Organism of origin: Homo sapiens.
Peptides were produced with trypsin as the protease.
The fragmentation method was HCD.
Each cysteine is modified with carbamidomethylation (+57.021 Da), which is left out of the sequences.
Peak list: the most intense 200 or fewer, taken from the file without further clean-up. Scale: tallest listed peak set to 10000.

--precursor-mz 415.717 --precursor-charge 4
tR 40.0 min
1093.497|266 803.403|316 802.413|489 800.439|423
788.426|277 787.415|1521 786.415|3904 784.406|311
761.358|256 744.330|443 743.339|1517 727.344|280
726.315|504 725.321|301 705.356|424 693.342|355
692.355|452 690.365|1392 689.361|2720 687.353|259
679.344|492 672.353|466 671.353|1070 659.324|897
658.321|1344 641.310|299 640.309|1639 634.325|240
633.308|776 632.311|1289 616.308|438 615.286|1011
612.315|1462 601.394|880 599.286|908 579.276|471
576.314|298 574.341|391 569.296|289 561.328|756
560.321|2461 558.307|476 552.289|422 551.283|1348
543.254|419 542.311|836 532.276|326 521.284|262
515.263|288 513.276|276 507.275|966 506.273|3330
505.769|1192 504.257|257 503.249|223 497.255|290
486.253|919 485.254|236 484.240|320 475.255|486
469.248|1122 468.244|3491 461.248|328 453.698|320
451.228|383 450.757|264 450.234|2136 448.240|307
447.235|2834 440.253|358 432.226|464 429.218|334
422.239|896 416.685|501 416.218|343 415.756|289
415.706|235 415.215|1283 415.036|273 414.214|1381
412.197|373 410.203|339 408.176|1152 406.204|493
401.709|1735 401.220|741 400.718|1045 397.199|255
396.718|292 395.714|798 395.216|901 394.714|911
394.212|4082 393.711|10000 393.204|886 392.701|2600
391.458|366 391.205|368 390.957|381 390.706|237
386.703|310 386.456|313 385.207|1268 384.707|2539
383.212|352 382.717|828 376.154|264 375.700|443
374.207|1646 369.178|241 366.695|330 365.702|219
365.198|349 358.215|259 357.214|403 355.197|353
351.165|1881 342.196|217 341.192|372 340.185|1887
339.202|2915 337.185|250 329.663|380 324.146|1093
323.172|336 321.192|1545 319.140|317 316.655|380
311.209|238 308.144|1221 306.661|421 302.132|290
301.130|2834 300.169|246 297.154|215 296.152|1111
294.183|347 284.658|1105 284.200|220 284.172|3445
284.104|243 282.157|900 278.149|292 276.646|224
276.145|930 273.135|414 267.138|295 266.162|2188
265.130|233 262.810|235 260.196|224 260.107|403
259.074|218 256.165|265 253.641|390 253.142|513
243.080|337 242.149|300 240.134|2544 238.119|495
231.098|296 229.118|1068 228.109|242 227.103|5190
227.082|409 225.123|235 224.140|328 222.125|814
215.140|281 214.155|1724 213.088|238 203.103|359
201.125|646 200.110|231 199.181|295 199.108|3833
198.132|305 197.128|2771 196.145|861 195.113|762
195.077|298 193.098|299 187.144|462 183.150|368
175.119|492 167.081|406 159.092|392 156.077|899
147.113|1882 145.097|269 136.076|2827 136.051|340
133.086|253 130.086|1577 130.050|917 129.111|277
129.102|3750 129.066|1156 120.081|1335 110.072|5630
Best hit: EKVEM[+15.9949]QLPELYHK
Estimated probability: 0.99
PTMs: oxidation on M5
Molecular formula: C74H118N18O23S
Bond coverage: 9 of 12
Source protein: Voltage-gated potassium channel subunit beta-3 (KCNAB3, O43448)
Location: 264-276
Neutral mass: 1658.839 Da
Ions assigned: {"110.072": "imm H", "129.102": "y1-H2O", "130.086": "y1-NH3", "136.076": "imm Y", "147.113": "y1", "199.108": "int(PE-CO)", "200.110": "int(PE-CO) isotope", "201.125": "int(VE-CO)", "214.155": "int(QL-CO)", "227.103": "int(PE)", "229.118": "int(VE)", "240.134": "b2-H2O", "242.149": "int(QL)", "262.810": "y6^3", "266.162": "y2-H2O", "273.135": "int(YH-CO)", "284.172": "y2", "301.130": "int(YH)", "302.132": "int(YH) isotope", "308.144": "b5-H2O^2", "339.202": "b3-H2O", "340.185": "b3-NH3", "341.192": "b3-NH3 isotope", "357.214": "b3", "376.154": "int(VEM[+15.9949])", "384.707": "y6-H2O^2", "385.207": "y6-H2O^2 isotope", "393.711": "y6^2", "394.212": "y6^2 isotope", "394.714": "y6^2 2nd isotope", "395.216": "y6^2 3rd isotope", "414.214": "int(LYH)", "447.235": "y3", "448.240": "y3 isotope", "468.244": "y11^3", "486.253": "b4", "503.249": "int(PELY)", "505.769": "y8-NH3^2", "542.311": "y4-H2O", "543.254": "int(ELYH)", "560.321": "y4", "561.328": "y4 isotope", "569.296": "b5-CH4SO", "615.286": "b5-H2O", "640.309": "int(PELYH)", "641.310": "int(PELYH) isotope", "671.353": "y5-H2O", "672.353": "y5-H2O isotope", "689.361": "y5", "690.365": "y5 isotope", "693.342": "y11-NH3^2", "743.339": "b6-H2O", "744.330": "b6-NH3", "786.415": "y6", "787.415": "y6 isotope"}